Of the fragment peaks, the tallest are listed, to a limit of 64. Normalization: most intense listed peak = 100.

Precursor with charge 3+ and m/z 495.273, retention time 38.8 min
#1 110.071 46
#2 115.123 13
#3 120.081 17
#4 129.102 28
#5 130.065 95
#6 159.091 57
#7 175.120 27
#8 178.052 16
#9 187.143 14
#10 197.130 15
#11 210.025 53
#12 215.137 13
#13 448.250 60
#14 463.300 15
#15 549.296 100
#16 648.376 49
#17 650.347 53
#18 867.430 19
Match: IVHLGQWTTSSVR
Assignment confidence: 0.99
Modified residues: none | Explained intensity: 59% | Cleavages seen: 6 of 12 | Protein match: NADH-quinone oxidoreductase (RAM_02695, A0A9R0NR27) | Position in protein: 446-458 | Taxon: Amycolatopsis mediterranei
Matched peaks:
110.071	imm(H)
159.091	imm(W)
175.120	y1
448.250	y4
463.300	b4
549.296	y5
648.376	b6
650.347	y6

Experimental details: The sample under study is from Amycolatopsis mediterranei S699. Cells lysed in SDS/DTT buffer with heat-freeze cycles and bead beating, acetone/TCA precipitation, trypsin digestion (in-solution or in-gel), nanoLC C18 reversed-phase with data-dependent MS/MS on an Orbitrap. Sample conditions: material: cells. Proteins were cut into peptides with trypsin. The mass spectrometer was Q Exactive.